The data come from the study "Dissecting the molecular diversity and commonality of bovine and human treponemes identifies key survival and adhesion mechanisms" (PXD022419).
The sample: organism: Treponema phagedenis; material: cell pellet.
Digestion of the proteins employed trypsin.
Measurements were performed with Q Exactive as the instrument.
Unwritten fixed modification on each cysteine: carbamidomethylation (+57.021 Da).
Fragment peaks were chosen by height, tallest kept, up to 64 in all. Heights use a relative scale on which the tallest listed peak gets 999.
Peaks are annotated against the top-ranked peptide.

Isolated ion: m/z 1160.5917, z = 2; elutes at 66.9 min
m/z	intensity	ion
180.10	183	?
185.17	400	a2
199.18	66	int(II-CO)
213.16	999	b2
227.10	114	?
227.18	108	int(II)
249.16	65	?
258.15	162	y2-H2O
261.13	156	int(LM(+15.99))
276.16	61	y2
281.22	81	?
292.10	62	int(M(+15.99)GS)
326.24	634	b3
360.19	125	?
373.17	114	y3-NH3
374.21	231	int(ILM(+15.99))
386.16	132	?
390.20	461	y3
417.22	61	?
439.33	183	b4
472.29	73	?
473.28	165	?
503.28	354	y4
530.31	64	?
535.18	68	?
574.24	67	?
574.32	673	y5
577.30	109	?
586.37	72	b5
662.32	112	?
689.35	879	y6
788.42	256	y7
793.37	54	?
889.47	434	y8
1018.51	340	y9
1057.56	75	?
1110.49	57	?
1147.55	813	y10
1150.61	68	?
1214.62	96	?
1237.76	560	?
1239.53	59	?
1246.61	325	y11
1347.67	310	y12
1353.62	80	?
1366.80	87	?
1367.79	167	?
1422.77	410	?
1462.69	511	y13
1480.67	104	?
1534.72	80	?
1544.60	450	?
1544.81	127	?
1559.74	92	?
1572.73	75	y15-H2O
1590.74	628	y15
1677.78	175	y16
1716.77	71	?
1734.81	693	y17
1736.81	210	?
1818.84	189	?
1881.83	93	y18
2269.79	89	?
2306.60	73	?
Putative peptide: VIILM(+15.99)GSGADTVEETVDALNEK, probable, 90%
Formula: C98H166N24O38S | Error: +7.4 ppm | Share of listed intensity explained: 69% | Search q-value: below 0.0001 | Measured neutral mass: 2319.169 Da | Order not shown by the fragments: V1-I2, G8-A9, E21-K22